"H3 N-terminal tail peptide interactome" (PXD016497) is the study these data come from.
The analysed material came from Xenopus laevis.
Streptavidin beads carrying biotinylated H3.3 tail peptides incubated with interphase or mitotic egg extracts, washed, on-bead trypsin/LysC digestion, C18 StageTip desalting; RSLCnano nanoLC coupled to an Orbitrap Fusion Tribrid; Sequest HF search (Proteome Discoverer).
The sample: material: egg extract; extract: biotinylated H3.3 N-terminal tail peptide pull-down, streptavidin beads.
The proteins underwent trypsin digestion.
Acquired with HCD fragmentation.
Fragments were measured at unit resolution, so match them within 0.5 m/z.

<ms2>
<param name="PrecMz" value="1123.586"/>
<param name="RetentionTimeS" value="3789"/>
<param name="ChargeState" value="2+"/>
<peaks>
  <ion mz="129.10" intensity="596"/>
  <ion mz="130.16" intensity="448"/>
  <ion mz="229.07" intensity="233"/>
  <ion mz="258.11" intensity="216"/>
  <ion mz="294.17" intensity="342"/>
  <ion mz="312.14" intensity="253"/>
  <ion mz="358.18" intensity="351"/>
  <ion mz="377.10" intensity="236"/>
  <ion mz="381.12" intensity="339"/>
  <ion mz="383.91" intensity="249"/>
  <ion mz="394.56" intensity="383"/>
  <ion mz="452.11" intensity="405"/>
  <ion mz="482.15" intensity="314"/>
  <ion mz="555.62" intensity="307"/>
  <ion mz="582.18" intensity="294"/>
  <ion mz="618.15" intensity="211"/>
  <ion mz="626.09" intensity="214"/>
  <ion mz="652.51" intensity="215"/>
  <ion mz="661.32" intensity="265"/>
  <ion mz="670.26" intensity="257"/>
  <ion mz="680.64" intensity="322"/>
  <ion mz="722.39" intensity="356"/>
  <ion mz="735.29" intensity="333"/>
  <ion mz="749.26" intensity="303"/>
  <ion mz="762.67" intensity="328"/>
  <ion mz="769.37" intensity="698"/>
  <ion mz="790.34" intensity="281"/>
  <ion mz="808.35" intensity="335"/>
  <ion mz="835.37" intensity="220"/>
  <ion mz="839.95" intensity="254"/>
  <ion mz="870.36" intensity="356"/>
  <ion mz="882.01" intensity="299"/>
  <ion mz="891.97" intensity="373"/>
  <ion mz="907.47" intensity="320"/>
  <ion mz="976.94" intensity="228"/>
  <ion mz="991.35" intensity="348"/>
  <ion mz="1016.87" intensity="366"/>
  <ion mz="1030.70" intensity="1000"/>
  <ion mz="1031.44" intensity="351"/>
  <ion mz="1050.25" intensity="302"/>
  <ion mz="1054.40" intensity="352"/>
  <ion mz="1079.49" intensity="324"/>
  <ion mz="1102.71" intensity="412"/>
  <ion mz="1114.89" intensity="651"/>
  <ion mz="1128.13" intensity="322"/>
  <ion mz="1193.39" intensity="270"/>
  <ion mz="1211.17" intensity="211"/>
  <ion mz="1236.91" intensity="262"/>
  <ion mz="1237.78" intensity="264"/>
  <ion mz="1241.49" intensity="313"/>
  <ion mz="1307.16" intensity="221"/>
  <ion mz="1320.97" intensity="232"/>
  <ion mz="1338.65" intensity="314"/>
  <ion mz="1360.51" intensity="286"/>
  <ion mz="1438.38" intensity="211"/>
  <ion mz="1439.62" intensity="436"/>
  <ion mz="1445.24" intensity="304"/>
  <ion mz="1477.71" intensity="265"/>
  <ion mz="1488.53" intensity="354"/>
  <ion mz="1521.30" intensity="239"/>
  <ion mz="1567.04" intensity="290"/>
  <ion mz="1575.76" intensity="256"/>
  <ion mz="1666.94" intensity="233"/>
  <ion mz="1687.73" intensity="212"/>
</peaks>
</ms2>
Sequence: VSPLTRDPTEATAVGAVEASFK - 90%
Modified residues: none | Bond coverage: 8 of 21 | Protein match: Pyruvate kinase PKM (pkm, Q92122) | Location: 397-418 | Protein's organism: Xenopus laevis | Neutral mass: 2245.157 Da
Peak annotations:
129.10  y(1)-H2O
294.17  y(2)
381.12  y(3)
452.11  y(4)
670.26  b(13)++
769.37  b(7)
790.34  y(8)-H2O
808.35  y(8)
907.47  y(9)
976.94  b(20)++
1030.70  y(20)++
1079.49  y(11)
1114.89  prec-H2O++
1477.71  y(15)
1575.76  y(16)-NH3